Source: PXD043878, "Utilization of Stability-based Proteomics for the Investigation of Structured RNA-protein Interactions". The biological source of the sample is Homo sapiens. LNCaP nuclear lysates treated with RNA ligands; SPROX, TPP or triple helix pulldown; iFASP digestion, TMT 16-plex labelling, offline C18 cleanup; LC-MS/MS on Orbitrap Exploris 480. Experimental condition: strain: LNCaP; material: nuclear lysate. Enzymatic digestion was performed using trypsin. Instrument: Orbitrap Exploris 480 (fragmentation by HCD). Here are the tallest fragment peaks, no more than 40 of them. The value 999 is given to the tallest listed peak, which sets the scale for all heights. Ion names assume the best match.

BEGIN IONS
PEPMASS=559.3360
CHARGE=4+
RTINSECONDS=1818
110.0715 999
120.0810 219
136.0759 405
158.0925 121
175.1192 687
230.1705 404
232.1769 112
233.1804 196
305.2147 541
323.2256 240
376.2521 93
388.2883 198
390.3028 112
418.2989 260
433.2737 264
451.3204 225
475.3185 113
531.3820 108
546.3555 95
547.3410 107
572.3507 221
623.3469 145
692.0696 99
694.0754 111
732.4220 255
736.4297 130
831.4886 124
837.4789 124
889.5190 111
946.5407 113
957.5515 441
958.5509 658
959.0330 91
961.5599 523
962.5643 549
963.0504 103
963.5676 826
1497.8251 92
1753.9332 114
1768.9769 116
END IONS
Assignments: 175.1192: y1 +R, 1497.8251: y9, 158.0925: y1-NH3, 136.0759: imm Y, 305.2147: cleaved tag
Shortlist: {"[TMTpro]-K[TMTpro]LEVEYEQK[TMTpro]R": "60%"}
Neutral mass: 2233.315 Da